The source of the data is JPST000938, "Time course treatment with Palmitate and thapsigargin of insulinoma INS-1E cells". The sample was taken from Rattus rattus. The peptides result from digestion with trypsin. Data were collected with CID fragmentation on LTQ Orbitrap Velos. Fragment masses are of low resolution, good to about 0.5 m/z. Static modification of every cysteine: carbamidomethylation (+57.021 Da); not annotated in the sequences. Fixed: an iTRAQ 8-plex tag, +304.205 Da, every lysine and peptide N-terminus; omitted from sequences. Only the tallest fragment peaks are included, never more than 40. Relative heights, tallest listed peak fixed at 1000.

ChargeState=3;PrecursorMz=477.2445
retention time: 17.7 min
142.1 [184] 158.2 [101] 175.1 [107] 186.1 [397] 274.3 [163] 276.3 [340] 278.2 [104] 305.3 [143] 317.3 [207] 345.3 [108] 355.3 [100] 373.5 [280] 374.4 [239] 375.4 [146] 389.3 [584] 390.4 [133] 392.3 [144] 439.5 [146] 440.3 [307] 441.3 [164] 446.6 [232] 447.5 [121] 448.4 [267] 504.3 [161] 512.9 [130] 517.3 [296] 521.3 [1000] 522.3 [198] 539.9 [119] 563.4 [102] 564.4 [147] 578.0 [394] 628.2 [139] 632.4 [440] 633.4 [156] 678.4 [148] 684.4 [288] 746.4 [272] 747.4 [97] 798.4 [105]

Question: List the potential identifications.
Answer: SEYNDQLTR, probability 99%

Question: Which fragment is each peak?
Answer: b2 or b6 2+ (521.3), y3 (389.3), y5 (632.4), b7 2+ (578.0), y2 (276.3), y4 (517.3), b3 (684.4), y6 (746.4), b5-H2O 2+ (448.4), y5 M+1 (633.4), b1 (392.3), y3 M+1 (390.4), y1 (175.1), b4 (798.4), y1-NH3 (158.2), y6 M+1 (747.4)